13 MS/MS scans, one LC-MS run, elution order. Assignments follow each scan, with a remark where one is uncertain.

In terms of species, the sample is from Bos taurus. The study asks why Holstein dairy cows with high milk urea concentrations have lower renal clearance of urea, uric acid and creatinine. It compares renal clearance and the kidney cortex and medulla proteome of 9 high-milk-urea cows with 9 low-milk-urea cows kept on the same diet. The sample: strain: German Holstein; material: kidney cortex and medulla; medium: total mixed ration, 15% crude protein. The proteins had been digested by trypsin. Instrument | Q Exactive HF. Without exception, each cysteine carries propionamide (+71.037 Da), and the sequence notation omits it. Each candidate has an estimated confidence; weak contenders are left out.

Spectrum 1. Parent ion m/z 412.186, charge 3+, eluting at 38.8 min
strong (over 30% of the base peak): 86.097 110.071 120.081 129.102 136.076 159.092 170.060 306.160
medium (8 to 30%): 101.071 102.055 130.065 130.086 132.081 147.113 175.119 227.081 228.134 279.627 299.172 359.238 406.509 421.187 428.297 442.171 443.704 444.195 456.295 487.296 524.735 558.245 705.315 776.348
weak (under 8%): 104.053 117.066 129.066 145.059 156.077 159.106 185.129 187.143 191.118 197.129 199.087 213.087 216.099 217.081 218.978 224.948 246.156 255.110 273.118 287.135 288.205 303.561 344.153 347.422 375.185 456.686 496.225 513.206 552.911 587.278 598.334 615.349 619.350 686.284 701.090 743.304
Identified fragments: 306.160 [y2], 159.092 [imm(W)], 120.081 [imm(F)], 110.071 [imm(H)], 175.119 [y1], 101.071 [imm(Q)], 421.187 [y3], 406.509 [p-17^3+], 558.245 [y4], 705.315 [y5], 279.627 [y4^2+], 444.195 [y7-17^2+], 524.735 [y9^2+], 776.348 [y6], 442.171 [b4-17], 255.110 [int(GSQ-18)], 496.225 [y8^2+], 273.118 [int(GSQ)], 287.135 [int(SQA)], 104.053 [imm(M)], 513.206 [b5-17], 456.686 [b8-17^2+]
Match: WGSQAFHN(+0.98)MR (99%)
Intensity explained: 43%
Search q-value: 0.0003

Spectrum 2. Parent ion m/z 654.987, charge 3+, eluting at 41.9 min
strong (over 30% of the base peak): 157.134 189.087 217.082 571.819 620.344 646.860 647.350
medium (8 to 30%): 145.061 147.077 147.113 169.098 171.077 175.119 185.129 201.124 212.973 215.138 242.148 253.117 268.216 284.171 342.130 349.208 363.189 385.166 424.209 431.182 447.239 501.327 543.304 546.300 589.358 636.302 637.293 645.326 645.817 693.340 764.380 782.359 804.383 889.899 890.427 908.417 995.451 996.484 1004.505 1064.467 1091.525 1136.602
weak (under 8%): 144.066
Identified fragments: 157.134 [a2], 185.129 [b2], 637.293 [y11-17^2+], 147.113 [y1], 1091.525 [y9], 645.817 [y11^2+], 1004.505 [y8], 889.899 [y17^2+], 804.383 [y6], 284.171 [y2], 447.239 [y3], 242.148 [b3], 782.359 [y14^2+], 546.300 [y4]
Match: AIGSASEGAQSSLQ(+0.98)EVYHK (98%)
Intensity explained: 33%
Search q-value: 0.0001

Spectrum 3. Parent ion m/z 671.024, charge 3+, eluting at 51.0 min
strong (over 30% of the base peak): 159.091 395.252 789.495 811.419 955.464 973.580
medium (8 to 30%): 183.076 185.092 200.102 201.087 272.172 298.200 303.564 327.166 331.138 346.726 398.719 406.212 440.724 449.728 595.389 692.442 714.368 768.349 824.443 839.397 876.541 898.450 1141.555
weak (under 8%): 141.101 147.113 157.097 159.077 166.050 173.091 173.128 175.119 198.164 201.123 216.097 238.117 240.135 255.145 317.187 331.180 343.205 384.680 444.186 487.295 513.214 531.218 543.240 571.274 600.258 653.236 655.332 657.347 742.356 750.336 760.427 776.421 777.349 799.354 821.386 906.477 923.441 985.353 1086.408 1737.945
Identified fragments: 395.252 [y7^2+], 973.580 [y9], 789.495 [y7], 200.102 [b2], 692.442 [y6], 595.389 [y5], 346.726 [y6^2+], 183.076 [b2-17], 298.200 [y5^2+], 327.166 [int(PSAA)], 906.477 [y19^2+], 543.240 [int(PSAASE)], 175.119 [y1], 799.354 [b9], 487.295 [y9^2+], 240.135 [int(PAA)]
Match: AQPSAASEGPAAPSPPPPLLR (90%)
Intensity explained: 36%
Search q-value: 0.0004

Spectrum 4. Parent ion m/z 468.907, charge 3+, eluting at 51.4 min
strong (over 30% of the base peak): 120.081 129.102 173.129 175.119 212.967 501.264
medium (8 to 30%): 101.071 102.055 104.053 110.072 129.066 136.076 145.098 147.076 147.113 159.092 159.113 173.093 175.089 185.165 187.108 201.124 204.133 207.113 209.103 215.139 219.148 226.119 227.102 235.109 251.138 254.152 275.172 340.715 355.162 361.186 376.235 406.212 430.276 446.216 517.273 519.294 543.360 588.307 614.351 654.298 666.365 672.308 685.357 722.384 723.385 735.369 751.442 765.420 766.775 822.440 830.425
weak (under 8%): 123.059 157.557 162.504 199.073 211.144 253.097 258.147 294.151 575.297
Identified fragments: 501.264 [y4], 173.129 [a2], 129.102 [y1-18], 201.124 [b2], 102.055 [imm(E)], 147.113 [y1], 104.053 [imm(M)], 251.138 [y4^2+], 275.172 [y2], 830.425 [y7], 355.162 [int(PEQ)], 614.351 [y5], 101.071 [imm(Q)], 258.147 [b3]
Match: SLGSMVSEIPEQK (99%)
Intensity explained: 29%
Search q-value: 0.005

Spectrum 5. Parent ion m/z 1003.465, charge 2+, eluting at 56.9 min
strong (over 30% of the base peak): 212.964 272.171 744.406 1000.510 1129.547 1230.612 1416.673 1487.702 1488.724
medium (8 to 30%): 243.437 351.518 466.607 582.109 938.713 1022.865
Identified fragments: 744.406 [y6], 272.171 [y2], 1230.612 [y12], 1416.673 [y13], 1000.510 [y10], 1129.547 [y11], 1487.702 [y14]
Match: TGQGCAWTEGGAAPVFEPR isolated at M+1 (90%)
Intensity explained: 66%
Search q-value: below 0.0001

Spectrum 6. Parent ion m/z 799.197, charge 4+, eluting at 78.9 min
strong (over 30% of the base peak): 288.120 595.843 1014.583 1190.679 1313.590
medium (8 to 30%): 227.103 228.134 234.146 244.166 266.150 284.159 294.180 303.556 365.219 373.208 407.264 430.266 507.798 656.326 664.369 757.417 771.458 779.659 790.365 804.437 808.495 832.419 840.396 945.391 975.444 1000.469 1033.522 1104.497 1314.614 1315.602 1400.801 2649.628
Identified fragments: 595.843 [y12^2+], 1190.679 [y12], 288.120 [b3], 808.495 [y8], 430.266 [y4], 294.180 [int(PVP)], 1400.801 [y14], 407.264 [int(PVPL)], 656.326 [b7], 234.146 [y2], 284.159 [int(PVS)], 365.219 [int(PAPV)], 266.150 [int(PAP)]
Match: ATDIPSAPSPPPTPAPVPVPLPPSTPAPIPVSK isolated at M+1 (90%)
Intensity explained: 46%
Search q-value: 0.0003

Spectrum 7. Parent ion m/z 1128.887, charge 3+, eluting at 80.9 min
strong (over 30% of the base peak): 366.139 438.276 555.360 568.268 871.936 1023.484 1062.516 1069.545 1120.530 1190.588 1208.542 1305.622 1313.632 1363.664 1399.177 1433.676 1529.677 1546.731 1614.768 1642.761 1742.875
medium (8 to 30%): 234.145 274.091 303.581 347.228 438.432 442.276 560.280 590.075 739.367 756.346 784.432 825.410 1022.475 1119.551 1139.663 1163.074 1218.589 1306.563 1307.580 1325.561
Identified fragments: 1742.875 [y16], 1642.761 [b16], 871.936 [y16^2+], 1529.677 [b15], 1305.622 [y12], 1614.768 [a16], 1062.516 [y9], 1190.588 [y11], 1546.731 [y14], 1433.676 [y13], 1307.580 [b13-18], 234.145 [y2], 756.346 [b15-18^2+], 347.228 [y3]
Match: TVIGDHGDEQSSVFGIPVLQDGASE(+14.02)EEINLSK (15%); else TVIGDHGDEQSSVFGIPVLQDGASEE(+14.02)EINLSK (10%); else TVIGDHGDEQSSVFGIPVLQDGASEEE(+14.02)INLSK (10%); else something unlisted (65%)
The doubt is over which residue is modified.

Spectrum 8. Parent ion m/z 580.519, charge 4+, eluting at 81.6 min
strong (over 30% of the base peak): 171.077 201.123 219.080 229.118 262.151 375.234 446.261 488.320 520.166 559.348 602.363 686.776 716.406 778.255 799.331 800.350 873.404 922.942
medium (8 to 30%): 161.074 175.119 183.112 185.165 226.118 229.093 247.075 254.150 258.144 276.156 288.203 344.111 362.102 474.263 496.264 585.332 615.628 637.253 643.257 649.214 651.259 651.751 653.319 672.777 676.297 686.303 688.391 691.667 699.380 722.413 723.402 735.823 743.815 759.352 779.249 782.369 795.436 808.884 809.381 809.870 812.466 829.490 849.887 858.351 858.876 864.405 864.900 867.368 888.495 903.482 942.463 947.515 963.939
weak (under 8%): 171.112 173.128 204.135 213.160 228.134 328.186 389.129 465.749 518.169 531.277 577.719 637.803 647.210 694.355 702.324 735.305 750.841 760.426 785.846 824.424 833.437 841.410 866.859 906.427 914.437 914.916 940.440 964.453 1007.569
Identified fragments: 219.080 [a2], 446.261 [y4], 873.404 [y15^2+], 922.942 [y16^2+], 559.348 [y5], 258.144 [y2-18], 722.413 [y6], 809.381 [y14^2+ isotope], 247.075 [b2], 276.156 [y2], 759.352 [y13^2+], 362.102 [b3], 864.900 [y15-17^2+], 808.884 [y14^2+], 864.405 [y15-18^2+], 474.263 [y8^2+], 947.515 [y8], 914.437 [y16-17^2+], 702.324 [y12^2+], 833.437 [y7-17], 465.749 [y8-17^2+], 328.186 [int(DLV)], 750.841 [y13-17^2+]
Match: DMDLVEVNEAFAPQYLAVEK plus a calcium ion in place of two protons (+37.947 Da), site not determined (90%)

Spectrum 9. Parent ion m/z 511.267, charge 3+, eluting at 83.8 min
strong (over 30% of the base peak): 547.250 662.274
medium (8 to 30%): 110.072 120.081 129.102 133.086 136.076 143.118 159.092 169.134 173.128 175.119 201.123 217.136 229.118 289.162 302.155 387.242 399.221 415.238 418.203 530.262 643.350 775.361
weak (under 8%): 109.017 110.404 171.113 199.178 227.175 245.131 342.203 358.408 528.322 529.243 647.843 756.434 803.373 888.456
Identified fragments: 662.274 [y5], 547.250 [y4], 775.361 [y6], 643.350 [b6], 418.203 [y3], 289.162 [y2], 175.119 [y1], 229.118 [int(LD)], 201.123 [int(LD-28)], 387.242 [a4], 217.136 [a2], 415.238 [b4], 302.155 [b3], 143.118 [int(GI-28)], 342.203 [int(ILD)], 528.322 [b5], 245.131 [b2], 171.113 [int(GI)], 227.175 [int(IL)], 529.243 [y4-18], 756.434 [b7]
Match: LMGILDILDEENR isolated at M+1 (99%)
Intensity explained: 68%
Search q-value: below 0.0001

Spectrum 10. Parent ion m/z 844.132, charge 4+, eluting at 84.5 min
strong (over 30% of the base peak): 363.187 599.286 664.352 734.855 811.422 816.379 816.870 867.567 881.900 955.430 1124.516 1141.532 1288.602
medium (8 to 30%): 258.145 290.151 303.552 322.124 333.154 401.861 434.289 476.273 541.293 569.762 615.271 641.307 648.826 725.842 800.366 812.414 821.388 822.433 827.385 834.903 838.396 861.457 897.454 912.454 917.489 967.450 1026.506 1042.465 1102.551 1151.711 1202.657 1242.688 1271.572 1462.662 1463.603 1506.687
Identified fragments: 734.855 [b14^2+], 363.187 [y3], 811.422 [y7], 881.900 [b16^2+], 1288.602 [y11], 1141.532 [y10], 816.379 [b15^2+], 599.286 [b11^2+], 664.352 [y6], 955.430 [b17^2+], 1124.516 [y10-17], 648.826 [b12^2+], 1026.506 [y9], 912.454 [y8], 1462.662 [y12], 1271.572 [y11-17], 476.273 [y4], 1042.465 [b18^2+], 725.842 [b14-18^2+], 322.124 [int(FC)], 258.145 [y2-18]
Match: KSDGVHTIETEVGDYMFCFDNTFSTISEK isolated at M+2 (99%)
Intensity explained: 56%
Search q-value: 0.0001

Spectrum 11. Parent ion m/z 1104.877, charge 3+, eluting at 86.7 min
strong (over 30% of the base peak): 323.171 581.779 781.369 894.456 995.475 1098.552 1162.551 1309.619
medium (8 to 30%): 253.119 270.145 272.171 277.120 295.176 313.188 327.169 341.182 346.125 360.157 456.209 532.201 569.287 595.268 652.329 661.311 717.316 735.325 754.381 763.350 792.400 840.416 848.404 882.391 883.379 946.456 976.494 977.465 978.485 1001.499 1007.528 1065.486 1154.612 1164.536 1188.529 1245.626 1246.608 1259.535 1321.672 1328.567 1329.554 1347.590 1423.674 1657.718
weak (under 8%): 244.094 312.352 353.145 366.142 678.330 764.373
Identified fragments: 1162.551 [y10], 1309.619 [y11], 1098.552 [y10-64], 581.779 [y10^2+], 995.475 [b8], 456.209 [int(PTQE)], 882.391 [b7], 1245.626 [y11-64], 735.325 [b6], 652.329 [int(PLDPTQ)], 977.465 [b8-18], 717.316 [b6-18], 1001.499 [y9-64], 327.169 [int(PTQ)], 346.125 [int(SEE)]
Match: LFSEEEFLPLDPTQELIFPPELMTM(+15.99)AEK isolated at M+2 (75%); else LFSEEEFLPLDPTQELIFPPELM(+15.99)TMAEK isolated at M+2 (10%)
The doubt is over which residue is modified.

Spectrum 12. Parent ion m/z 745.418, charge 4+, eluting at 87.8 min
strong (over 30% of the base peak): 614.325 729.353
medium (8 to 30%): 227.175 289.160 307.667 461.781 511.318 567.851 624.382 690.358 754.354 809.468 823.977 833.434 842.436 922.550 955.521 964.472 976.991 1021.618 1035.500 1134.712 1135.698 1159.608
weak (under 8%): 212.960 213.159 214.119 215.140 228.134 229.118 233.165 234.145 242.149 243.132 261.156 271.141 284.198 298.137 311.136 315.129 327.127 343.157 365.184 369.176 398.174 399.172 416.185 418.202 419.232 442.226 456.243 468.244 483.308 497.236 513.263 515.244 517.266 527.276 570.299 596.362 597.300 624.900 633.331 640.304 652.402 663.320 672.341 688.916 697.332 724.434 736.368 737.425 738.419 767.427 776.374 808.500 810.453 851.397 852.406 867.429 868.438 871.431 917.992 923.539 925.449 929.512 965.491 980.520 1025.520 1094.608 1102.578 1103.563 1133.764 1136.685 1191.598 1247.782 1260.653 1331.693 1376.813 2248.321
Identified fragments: 614.325 [y5], 729.353 [y6], 842.436 [y7], 1021.618 [b10], 511.318 [b10^2+], 922.550 [b9], 1134.712 [b11], 955.521 [y8], 567.851 [b11^2+], 307.667 [y5^2+], 461.781 [b9^2+], 809.468 [b8], 227.175 [int(LL)], 1159.608 [y10], 823.977 [b16^2+], 289.160 [y2], 688.916 [b13^2+], 243.132 [int(LE)], 418.202 [y3], 365.184 [y6^2+], 213.159 [int(VL)], 1102.578 [y9], 284.198 [int(ALV)], 517.266 [y4], 738.419 [b7], 1260.653 [y11], 214.119 [b2], 1331.693 [y12], 271.141 [int(AQA)], 597.300 [y5-17], 229.118 [int(ID)], 1376.813 [b13], 442.226 [int(LEAQ)], 1247.782 [b12], 483.308 [b4], 724.434 [b14^2+], 419.232 [int(TGFL)], 215.140 [int(LE-28)]
Match: NVLRPGTALVLLEAQAATGFLIDPVENR isolated at M+1 (99%)
Intensity explained: 60%
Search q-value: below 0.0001

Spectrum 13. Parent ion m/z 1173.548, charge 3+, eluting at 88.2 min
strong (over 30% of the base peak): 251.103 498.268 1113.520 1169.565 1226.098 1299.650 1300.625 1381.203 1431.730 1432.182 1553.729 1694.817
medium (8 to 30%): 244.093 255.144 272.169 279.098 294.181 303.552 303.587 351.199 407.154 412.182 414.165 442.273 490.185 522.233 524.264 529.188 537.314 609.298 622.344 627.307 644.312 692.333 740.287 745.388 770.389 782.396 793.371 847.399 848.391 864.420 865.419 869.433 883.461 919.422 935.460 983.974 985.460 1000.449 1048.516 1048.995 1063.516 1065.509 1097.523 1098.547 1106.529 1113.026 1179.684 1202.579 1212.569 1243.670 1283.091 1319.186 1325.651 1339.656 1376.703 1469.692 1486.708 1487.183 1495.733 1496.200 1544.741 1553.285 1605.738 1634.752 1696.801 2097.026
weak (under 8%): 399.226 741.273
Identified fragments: 1694.817 [y14], 251.103 [b2], 1299.650 [y22^2+], 1431.730 [y24^2+], 1381.203 [y23^2+], 1169.565 [y20^2+], 1226.098 [y21^2+], 1113.520 [y19^2+ isotope], 498.268 [y4], 869.433 [y7], 1212.569 [y10], 1634.752 [y27^2+], 351.199 [y3], 983.974 [y17^2+], 529.188 [b4], 1113.026 [y19^2+], 1495.733 [y25^2+], 1486.708 [y25-18^2+], 407.154 [int(YDQ)], 279.098 [int(YD)], 1544.741 [y26-17^2+], 627.307 [y5], 1048.516 [y18^2+], 1325.651 [y11], 414.165 [b3], 740.287 [b6-18], 244.093 [int(DQ)], 294.181 [y2], 412.182 [int(TYF)], 609.298 [y5-18], 741.273 [b6-17]
Match: SYYDQTYFLLEEGSKPE(+14.02)EIDEVLEEFGFK (45%); else SYYDQTYFLLEEGSKPEE(+14.02)IDEVLEEFGFK (45%); else something unlisted (10%)
The doubt is over which residue is modified.